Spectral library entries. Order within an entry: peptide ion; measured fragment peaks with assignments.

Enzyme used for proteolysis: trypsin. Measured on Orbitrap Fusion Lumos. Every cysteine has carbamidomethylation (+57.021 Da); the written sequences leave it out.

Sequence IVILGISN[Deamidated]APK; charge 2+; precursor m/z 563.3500
110.07	5	?
120.08	28	?
129.10	23	y1-H2O
130.09	8	y1-NH3
136.08	20	?
143.08	3	?
143.12	4	internal LG-CO
147.11	14	y1
157.10	3	?
169.13	4	?
171.11	4	internal LG
173.13	8	internal IS-CO
175.12	10	?
178.28	13	?
183.11	4	internal IS-H2O
183.15	3	?
185.17	99	a2
186.12	4	?
187.11	4	?
197.13	5	?
199.07	3	?
199.18	24	internal IL-CO
201.12	12	internal IS
213.16	100	b2
215.14	8	?
216.10	3	?
226.16	6	y2-H2O
227.18	13	internal IL
229.12	4	?
233.17	5	?
243.13	3	?
244.17	33	y2
258.15	4	internal GIS
263.10	3	?
281.22	6	?
284.20	6	internal ILG
286.14	6	?
294.19	3	?
315.20	16	y3
326.25	31	b3
383.27	4	?
387.19	4	internal ISN[Deamidated]A
430.23	7	y4
437.25	9	?
444.21	8	?
450.24	4	?
485.78	29	?
517.26	13	y5
539.29	4	?
557.30	10	?
604.37	3	?
607.91	3	?
630.34	10	y6
663.36	4	?
669.38	4	?
670.37	5	?
687.37	97	y7
776.43	4	?
800.46	77	y8
844.45	4	?
873.50	17	?
913.54	90	y9
970.55	5	?
1012.60	14	y10
Confidence in the match: near certain

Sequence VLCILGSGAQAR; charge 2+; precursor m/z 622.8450
120.08	18	?
126.04	9	?
129.10	34	?
130.09	11	?
131.08	7	?
133.04	32	immonium C(cam)
136.08	25	?
147.11	26	?
159.08	12	?
171.11	9	?
173.13	8	?
175.12	18	y1
185.09	8	?
185.16	29	a2
186.09	8	?
187.11	11	?
189.06	12	?
189.09	7	?
197.13	6	?
200.14	6	?
201.12	10	?
212.10	6	?
213.09	6	?
213.16	18	b2
215.14	6	?
217.05	13	?
217.08	8	?
218.15	25	?
226.12	10	?
235.11	10	?
244.17	16	?
246.13	30	?
249.12	6	?
260.20	9	?
265.12	7	?
274.12	26	?
282.18	20	?
283.14	10	?
287.14	15	?
333.18	15	?
373.19	37	b3
387.21	12	internal LCI
395.26	8	?
446.26	10	?
477.23	7	?
495.23	6	?
502.28	11	y5
523.28	21	?
534.77	11	?
547.31	21	?
589.31	18	y6
646.33	100	y7
694.38	31	?
759.41	94	y8
788.42	7	?
851.41	6	?
857.44	29	?
872.50	38	y9
949.50	6	?
957.52	8	?
958.50	37	?
974.48	22	?
1032.53	45	y10
1046.54	6	?
Confidence in the match: near certain

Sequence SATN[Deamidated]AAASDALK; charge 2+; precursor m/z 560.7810
129.10	42	y1-H2O
130.09	19	y1-NH3
131.08	68	a2
136.08	12	?
147.11	52	y1
155.08	10	internal AT-H2O
159.08	73	b2
173.09	14	internal AT
173.13	10	?
189.09	13	internal TN[Deamidated]-CO
191.09	17	?
199.07	13	internal TN[Deamidated]-H2O
199.18	51	?
201.12	16	?
217.08	31	internal TN[Deamidated]
219.08	15	?
227.18	27	?
244.17	24	?
258.11	10	internal N[Deamidated]AA
260.13	9	b3
260.20	26	y2
270.11	19	internal ATN[Deamidated]-H2O
283.19	12	?
288.12	22	internal ATN[Deamidated]
318.15	14	?
329.14	9	internal N[Deamidated]AAA
331.24	15	y3
357.14	10	b4-H2O
374.21	26	?
375.15	9	b4
391.19	13	?
397.20	34	?
398.17	10	?
406.20	9	?
416.18	10	?
428.18	10	b5-H2O
429.19	20	?
430.24	21	?
446.26	12	y4
453.21	24	?
471.22	9	?
519.79	12	?
533.29	37	y5
540.24	65	?
542.78	10	?
551.27	19	?
558.25	14	?
569.31	9	?
604.33	58	y6
639.31	38	?
675.37	100	y7
710.35	53	?
728.37	14	?
746.40	87	y8
763.37	11	?
793.39	12	?
832.37	9	?
833.38	11	?
857.39	24	?
861.43	66	y9
875.39	12	?
962.48	49	y10
998.18	9	?
1051.57	9	?
Confidence in the match: near certain

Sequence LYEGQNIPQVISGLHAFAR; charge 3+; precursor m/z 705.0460
157.13	16	?
159.09	11	?
169.10	11	?
171.11	11	?
173.09	14	?
173.13	16	?
175.12	38	y1
183.11	12	?
183.15	14	?
185.13	14	?
185.16	13	?
186.09	20	?
187.11	12	?
187.15	22	?
199.18	15	?
200.14	22	?
201.09	33	?
201.12	27	?
211.14	11	?
213.09	18	?
213.16	14	?
215.14	14	?
219.15	27	?
226.12	24	?
227.10	16	?
228.13	29	?
229.12	15	?
243.13	13	?
244.10	20	?
249.16	66	a2
277.16	26	b2
297.12	14	?
300.13	15	internal GQN
314.17	13	?
315.13	11	?
325.19	38	internal NIP
412.15	12	?
423.22	18	?
429.18	16	internal EGQN
524.25	14	?
545.52	14	?
576.79	14	?
593.32	12	?
601.32	12	y5
648.36	45	y12²⁺
678.36	14	?
688.33	15	?
724.37	23	?
771.42	25	y7
837.45	20	?
840.56	14	?
847.40	19	?
858.46	62	y8
859.45	28	?
891.45	19	?
924.48	30	?
945.54	12	?
971.54	53	y9
1025.54	49	?
1026.55	15	?
1070.61	38	y10
1096.57	50	?
1198.67	16	y11
1295.72	100	y12
Confidence in the match: near certain